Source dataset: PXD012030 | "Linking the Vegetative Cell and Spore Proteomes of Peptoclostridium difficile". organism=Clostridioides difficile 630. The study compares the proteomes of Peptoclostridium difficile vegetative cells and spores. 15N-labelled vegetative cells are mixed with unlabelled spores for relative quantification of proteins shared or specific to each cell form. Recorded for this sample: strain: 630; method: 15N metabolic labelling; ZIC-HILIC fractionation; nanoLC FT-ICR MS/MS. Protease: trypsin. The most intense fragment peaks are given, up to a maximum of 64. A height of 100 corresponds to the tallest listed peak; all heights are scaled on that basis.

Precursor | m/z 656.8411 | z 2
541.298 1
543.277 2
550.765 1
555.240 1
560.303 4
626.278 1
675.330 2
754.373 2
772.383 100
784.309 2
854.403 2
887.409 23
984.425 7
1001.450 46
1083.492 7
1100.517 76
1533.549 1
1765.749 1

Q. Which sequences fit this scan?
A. VIVNDPDQDVAK (99%)

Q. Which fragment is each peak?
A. b5 541.298, y5-NH3 543.277, y10++ 550.765, PDQDV internal 555.240, y5 560.303, PDQDVA internal 626.278, y6 675.330, y7-H2O 754.373, y7 772.383, y8 887.409, y9-NH3 984.425, y9 1001.450, y10-NH3 1083.492, y10 1100.517